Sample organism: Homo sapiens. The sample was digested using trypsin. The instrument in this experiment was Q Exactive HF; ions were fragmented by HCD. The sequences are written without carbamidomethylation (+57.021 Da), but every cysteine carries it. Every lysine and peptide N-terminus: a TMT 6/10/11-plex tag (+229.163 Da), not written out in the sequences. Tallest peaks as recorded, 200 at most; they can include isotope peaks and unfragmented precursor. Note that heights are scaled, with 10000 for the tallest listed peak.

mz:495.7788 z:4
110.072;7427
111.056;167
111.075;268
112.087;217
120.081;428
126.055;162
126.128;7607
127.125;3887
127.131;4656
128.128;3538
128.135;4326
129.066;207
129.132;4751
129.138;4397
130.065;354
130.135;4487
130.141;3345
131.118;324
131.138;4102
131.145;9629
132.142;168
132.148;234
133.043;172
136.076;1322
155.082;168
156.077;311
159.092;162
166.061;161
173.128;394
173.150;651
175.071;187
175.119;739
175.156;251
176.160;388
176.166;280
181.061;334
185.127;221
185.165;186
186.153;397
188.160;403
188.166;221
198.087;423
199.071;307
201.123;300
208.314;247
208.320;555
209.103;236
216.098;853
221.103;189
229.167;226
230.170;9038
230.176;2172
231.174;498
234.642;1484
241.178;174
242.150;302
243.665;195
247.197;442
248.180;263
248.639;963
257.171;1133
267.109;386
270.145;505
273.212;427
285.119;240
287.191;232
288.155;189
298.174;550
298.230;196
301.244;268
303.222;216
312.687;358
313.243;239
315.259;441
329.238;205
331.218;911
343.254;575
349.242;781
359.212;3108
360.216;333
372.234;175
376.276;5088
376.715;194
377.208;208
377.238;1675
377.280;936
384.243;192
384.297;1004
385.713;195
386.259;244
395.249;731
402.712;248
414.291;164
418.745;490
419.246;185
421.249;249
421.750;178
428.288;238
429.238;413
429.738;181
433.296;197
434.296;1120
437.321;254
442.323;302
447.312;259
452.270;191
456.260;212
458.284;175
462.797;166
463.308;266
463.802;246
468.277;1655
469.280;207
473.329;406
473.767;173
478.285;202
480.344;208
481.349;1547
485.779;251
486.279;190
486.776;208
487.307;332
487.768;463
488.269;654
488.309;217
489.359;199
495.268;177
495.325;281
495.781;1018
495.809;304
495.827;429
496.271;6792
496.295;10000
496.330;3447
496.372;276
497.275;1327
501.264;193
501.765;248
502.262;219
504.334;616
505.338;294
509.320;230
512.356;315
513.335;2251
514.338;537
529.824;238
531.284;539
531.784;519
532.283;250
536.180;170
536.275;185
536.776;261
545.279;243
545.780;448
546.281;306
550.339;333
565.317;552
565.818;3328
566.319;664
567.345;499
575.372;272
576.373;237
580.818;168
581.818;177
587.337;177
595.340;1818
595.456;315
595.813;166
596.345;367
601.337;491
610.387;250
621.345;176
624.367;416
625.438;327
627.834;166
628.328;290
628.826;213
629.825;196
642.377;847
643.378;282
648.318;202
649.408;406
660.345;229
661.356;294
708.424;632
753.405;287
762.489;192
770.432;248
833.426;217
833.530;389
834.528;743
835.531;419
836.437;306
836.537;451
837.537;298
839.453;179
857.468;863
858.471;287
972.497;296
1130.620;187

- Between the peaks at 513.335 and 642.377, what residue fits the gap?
  The gap is 129.042, which matches glutamate (E), residue mass 129.043.

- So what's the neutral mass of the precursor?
  First m/z − 1.00728, then × 4: 1979.086 Da.

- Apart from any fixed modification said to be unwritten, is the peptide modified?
  No reportable modification.

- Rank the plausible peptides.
  EHVLQSSLSQEHK (confidence 0.99)

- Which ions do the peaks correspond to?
  110.072 immonium H, 111.075 immonium H isotope, 126.128 tag reporter, 127.125 tag reporter, 127.131 tag reporter, 128.128 tag reporter, 128.135 tag reporter, 129.132 tag reporter, 129.138 tag reporter, 130.135 tag reporter, 130.141 tag reporter, 131.138 tag reporter, 131.145 tag reporter, 132.142 tag reporter isotope, 132.148 tag reporter isotope, 230.170 cleaved tag, 231.174 cleaved tag isotope, 248.639 b2(2+), 257.171 y2(2+), 270.145 internal-SSL-H2O, 288.155 internal-SSL, 298.174 b3(2+), 312.687 y3-H2O(2+), 331.218 a1, 359.212 b1, 360.216 b1 isotope, 376.276 y1, 376.715 y4-H2O(2+), 377.208 y4-NH3(2+), 418.745 b5(2+), 419.246 b5(2+) isotope, 429.238 y5(2+), 429.738 y5(2+) isotope, 468.277 a2, 469.280 a2 isotope, 485.779 y6(2+), 486.279 y6(2+) isotope, 486.776 y6(2+) 2nd isotope, 495.325 y2-H2O, 495.781 prec(4+), 513.335 y2, 514.338 y2 isotope, 567.345 a3, 595.340 b3, 596.345 b3 isotope, 624.367 y3-H2O, 627.834 y9-H2O(2+), 628.328 y9-NH3(2+), 628.826 y9-NH3(2+) isotope, 642.377 y3, 643.378 y3 isotope, 661.356 b10-NH3(2+), 708.424 b4, 753.405 y4-NH3, 770.432 y4, 839.453 y5-H2O, 857.468 y5, 858.471 y5 isotope

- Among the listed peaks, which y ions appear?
  y1, y2, y3, y4, y5 and y6.